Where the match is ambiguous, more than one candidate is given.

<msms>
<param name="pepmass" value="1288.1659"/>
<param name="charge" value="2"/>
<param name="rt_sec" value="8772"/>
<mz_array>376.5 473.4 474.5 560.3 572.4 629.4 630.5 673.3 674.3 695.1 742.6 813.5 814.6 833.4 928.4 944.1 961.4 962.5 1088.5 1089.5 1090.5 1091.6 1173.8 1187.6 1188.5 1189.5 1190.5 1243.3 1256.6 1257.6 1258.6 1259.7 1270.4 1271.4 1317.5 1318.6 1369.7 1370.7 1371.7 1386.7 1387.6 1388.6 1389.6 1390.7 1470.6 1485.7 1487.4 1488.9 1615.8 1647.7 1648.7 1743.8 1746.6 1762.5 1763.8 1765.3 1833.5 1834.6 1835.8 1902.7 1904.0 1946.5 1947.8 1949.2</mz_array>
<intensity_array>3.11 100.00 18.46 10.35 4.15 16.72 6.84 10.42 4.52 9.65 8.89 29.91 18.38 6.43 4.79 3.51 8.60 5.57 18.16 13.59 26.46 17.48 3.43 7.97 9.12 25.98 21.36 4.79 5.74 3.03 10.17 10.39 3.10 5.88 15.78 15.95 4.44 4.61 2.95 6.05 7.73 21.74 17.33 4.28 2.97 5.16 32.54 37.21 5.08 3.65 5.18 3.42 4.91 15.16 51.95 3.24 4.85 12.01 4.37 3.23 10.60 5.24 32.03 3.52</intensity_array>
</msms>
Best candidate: (+229.16)-NSEIC(+57.02)QEVQAVC(+57.02)DALGVPK(+229.16)
Confidence: 99%
Precursor mass error: -0.6 ppm
Bonds covered: 16 of 18
Taxon: Mus musculus
Order not fixed by the main ion series: N1-E3
Ion assignments:
- 376.5: y1
- 473.4: y2
- 474.5: y2+i
- 560.3: b3
- 572.4: y3
- 629.4: y4
- 630.5: y4+i
- 673.3: b4
- 674.3: b4+i
- 742.6: y5
- 813.5: y6
- 814.6: y6+i
- 833.4: b5
- 928.4: y7
- 961.4: b6
- 962.5: b6+i
- 1088.5: y8
- 1089.5: y8+i
- 1090.5: b7
- 1091.6: b7+i
- 1187.6: y9
- 1189.5: b8
- 1190.5: b8+i
- 1258.6: y10
- 1317.5: b9
- 1318.6: b9+i
- 1369.7: y11-NH3
- 1370.7: b10-H2O
- 1386.7: y11
- 1388.6: b10
- 1389.6: b10+i
- 1470.6: b11-NH3
- 1485.7: y12
- 1487.4: b11
- 1647.7: b12
- 1762.5: b13

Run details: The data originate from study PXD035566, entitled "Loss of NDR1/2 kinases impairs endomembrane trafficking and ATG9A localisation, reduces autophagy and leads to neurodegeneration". In terms of species, the sample is from Mus musculus. Recorded for this sample: strain: C57BL/6J background; material: hippocampus; time: postnatal day 20; extract: total proteome (phospho-enrichment flow-through), high-pH reversed-phase fraction; tmt mix: 5 control and 5 Ndr1/2 double knockout hippocampi; fraction: high-pH fraction 4. Proteins were subjected to digestion with trypsin. These are CID spectra acquired on Orbitrap Eclipse. Fragment masses are of low resolution, good to about 0.5 m/z.